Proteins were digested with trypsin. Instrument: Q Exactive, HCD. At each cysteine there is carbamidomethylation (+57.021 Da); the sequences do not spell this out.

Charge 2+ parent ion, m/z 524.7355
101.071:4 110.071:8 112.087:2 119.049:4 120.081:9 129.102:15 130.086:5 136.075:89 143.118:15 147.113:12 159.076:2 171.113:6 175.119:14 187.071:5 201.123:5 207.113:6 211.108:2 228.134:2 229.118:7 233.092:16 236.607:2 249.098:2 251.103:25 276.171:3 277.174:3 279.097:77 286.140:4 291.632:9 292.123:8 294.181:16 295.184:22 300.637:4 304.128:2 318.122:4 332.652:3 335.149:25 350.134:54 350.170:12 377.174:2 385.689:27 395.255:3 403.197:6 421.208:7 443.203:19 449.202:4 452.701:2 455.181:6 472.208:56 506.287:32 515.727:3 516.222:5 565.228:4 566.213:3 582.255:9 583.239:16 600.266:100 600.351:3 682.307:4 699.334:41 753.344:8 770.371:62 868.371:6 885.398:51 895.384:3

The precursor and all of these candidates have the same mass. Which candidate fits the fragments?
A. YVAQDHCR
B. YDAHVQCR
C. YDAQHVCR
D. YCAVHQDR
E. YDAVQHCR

Best fit: E
Tally of matched b and y ions: 5 for A, 10 for B, 11 for C, 3 for D and 14 for E.

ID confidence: high
Annotated peaks:
175.119 y1
335.149 y2
472.208 y3
600.266 y4
300.637 y4^2
699.334 y5
350.170 y5^2
770.371 y6
385.689 y6^2
885.398 y7
443.203 y7^2
279.097 b2
350.134 b3
449.202 b4
318.122 y2-NH3
455.181 y3-NH3
582.255 y4-H2O
583.239 y4-NH3
292.123 y4-NH3^2
682.307 y5-NH3
753.344 y6-NH3
377.174 y6-NH3^2
868.371 y7-NH3
251.103 a2
421.208 a4
515.727 prec-H2O^2
516.222 prec-NH3^2
143.118 AV-CO internal
159.076 DA-CO internal
171.113 AV internal
187.071 DA internal
228.134 VQ internal
286.140 DAV internal
101.071 Q immonium
110.071 H immonium
112.087 R-NH3 immonium
136.075 Y immonium